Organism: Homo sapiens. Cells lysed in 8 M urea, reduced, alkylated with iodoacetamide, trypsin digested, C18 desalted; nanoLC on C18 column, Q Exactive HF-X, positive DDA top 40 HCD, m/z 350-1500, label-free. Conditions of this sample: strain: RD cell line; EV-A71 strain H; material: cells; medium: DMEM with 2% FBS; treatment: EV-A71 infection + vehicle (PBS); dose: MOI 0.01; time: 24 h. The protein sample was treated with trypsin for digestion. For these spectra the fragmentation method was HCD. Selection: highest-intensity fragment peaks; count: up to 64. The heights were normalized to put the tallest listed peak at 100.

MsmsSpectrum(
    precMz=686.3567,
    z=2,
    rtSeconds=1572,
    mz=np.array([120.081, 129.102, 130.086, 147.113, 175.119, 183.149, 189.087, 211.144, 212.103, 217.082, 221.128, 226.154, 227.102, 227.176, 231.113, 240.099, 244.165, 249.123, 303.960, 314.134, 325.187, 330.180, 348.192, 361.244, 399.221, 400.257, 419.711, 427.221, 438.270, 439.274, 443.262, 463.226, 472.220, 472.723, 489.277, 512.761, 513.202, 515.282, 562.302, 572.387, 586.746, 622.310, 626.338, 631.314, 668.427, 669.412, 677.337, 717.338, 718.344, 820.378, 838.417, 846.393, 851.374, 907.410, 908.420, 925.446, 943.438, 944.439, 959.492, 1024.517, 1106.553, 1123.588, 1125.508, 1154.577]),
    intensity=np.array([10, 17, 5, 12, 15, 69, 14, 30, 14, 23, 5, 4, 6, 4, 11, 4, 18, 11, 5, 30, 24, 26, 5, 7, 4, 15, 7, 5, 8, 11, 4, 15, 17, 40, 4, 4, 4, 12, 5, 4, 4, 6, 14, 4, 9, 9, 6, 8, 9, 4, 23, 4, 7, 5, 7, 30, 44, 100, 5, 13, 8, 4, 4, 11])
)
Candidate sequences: {"KHFFINIC[Carbamidomethyl]HR": 0.90}
Modifications: carbamidomethylation on C8; Monoisotopic mass: 1370.7030 Da; Explained intensity: 5%; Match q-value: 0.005; Taxon: Homo sapiens; Measured neutral mass: 1370.699 Da
Ion assignments: 175.119 (y1); 959.492 (y7); 1106.553 (y8); 622.310 (y9^2); 120.081 (immonium F)